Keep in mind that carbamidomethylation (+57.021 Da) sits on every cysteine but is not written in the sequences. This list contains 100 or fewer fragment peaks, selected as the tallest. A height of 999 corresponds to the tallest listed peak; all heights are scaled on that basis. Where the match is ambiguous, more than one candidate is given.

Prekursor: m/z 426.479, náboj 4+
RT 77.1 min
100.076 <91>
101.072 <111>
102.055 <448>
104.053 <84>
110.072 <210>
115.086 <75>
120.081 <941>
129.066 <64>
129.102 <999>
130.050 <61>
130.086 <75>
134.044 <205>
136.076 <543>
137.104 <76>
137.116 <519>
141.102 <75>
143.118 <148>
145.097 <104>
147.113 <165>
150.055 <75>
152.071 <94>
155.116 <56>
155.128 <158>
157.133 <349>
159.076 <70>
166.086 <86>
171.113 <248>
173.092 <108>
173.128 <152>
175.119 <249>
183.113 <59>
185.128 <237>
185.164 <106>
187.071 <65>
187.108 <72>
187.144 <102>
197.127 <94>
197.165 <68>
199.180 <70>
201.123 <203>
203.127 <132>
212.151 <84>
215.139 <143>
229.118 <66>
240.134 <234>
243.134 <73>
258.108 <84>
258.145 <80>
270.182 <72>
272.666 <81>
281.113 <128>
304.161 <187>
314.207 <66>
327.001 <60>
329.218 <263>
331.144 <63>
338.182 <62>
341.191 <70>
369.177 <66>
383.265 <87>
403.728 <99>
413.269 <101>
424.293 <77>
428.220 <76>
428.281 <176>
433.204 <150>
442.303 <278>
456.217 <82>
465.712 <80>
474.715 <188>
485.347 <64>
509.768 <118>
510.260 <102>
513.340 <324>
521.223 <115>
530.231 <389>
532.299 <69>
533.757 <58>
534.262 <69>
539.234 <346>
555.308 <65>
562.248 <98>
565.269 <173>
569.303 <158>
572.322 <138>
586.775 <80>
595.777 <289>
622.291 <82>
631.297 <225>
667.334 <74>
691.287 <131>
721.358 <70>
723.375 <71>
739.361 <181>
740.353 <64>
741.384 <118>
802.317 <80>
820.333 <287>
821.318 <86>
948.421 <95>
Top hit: KSLLALEKEEEEER (secure)
PTMs: none; Molecular formula: C72H123N19O28; Calculated mass: 1701.8785 Da; Organism: Homo sapiens; Observed mass: 1701.887 Da; Order not fixed by the main ion series: K1-L3
Peak labels: 102.055 -> Imm-E | 175.119 -> y1+ | 304.161 -> y2+ | 314.207 -> int(SLL) | 329.218 -> b3+ | 424.293 -> b4-H2O+ | 433.204 -> y3+ | 442.303 -> b4+ | 465.712 -> y7-H2O++ | 474.715 -> y7++ | 485.347 -> a5+ | 510.260 -> b13+++ | 513.340 -> b5+ | 530.231 -> y8-H2O++ | 539.234 -> y8++ | 562.248 -> y4+ | 586.775 -> y9-H2O++ | 595.777 -> y9++ | 622.291 -> y10-H2O++ | 631.297 -> y10++ | 691.287 -> y5+ | 802.317 -> y6-H2O+ | 820.333 -> y6+ | 948.421 -> y7+

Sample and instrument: Taxonomy: Homo sapiens. FFPE tissue protein extraction, Super-SILAC heavy reference spike-in, FASP digestion, strong anion exchange (SAX) fractionation into six fractions, LC-MS/MS on Q Exactive. Sample details: material: prostate tissue (FFPE radical prostatectomy); extract: whole cell protein extract, SAX fractionated; method: Super-SILAC spike-in reference, Q Exactive. Digestion protease: trypsin. Tandem mass spectra were obtained by HCD.